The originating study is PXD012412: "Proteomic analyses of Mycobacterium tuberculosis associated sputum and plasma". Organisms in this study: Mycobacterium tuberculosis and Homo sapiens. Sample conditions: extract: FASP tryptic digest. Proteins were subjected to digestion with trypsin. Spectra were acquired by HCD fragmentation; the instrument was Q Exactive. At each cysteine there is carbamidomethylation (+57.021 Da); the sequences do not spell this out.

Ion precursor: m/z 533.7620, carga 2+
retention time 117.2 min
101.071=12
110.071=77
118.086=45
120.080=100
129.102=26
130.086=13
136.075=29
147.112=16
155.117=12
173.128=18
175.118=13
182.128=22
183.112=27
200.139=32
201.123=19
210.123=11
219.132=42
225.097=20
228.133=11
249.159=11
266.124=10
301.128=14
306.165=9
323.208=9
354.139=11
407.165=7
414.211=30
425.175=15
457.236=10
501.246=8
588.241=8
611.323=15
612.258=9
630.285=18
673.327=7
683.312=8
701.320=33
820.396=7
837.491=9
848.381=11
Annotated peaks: immonium H 110.071, y1 118.086, immonium F 120.080, immonium Y 136.075, y2-H2O 201.123, y2 219.132, int HS 225.097, a2 249.159, int YH 301.128, int HSE 354.139, b3 414.211, int HSEA 425.175, b4 501.246, b5 630.285, a6 673.327, b6-H2O 683.312, b6 701.320, a7 820.396, b7 848.381
Top hit: LYHSEAFTV
Match confidence: confident, 99%
Chemical formula: C50H71N11O15; Calculated mass: 1065.5131 Da; Bonds covered: 6 of 8; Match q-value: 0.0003; Protein's organism: Homo sapiens; Neutral mass: 1065.509 Da; Order not fixed by the main ion series: L1-H3